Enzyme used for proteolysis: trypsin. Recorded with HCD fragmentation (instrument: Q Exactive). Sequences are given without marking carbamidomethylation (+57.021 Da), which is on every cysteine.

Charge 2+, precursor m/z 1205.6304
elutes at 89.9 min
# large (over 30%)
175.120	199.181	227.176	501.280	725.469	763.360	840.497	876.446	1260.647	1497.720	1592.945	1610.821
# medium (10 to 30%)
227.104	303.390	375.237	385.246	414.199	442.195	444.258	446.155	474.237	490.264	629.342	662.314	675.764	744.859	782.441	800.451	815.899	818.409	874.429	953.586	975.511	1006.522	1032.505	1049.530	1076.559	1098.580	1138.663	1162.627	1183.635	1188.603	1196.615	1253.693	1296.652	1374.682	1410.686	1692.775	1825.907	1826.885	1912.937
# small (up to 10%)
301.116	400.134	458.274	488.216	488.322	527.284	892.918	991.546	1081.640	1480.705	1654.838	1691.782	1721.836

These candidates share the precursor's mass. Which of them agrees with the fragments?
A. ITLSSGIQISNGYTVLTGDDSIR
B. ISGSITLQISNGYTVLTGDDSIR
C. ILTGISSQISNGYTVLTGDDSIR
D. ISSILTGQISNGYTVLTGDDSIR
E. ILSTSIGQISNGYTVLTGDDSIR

C - ILTGISSQISNGYTVLTGDDSIR.

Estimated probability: 0.99
Labelled peaks:
| m/z | ion |
|---|---|
| 175.120 | y1 +R |
| 375.237 | y3 +SI |
| 490.264 | y4 +D |
| 662.314 | y6 +GD |
| 763.360 | y7 +T |
| 876.446 | y8 +L |
| 975.511 | y9 +V |
| 1076.559 | y10 +T |
| 1296.652 | y12 +GY |
| 1410.686 | y13 +N |
| 1497.720 | y14 +S |
| 1610.821 | y15 +I |
| 1825.907 | y17 +SQ |
| 1912.937 | y18 +S |
| 227.176 | b2 +IL |
| 385.246 | b4 +TG |
| 800.451 | b8 |
| 1480.705 | y14-NH3 |
| 1721.836 | y16-NH3 |
| 782.441 | b8-H2O |
| 199.181 | a2 |
| 1196.615 | p-H2O²⁺ |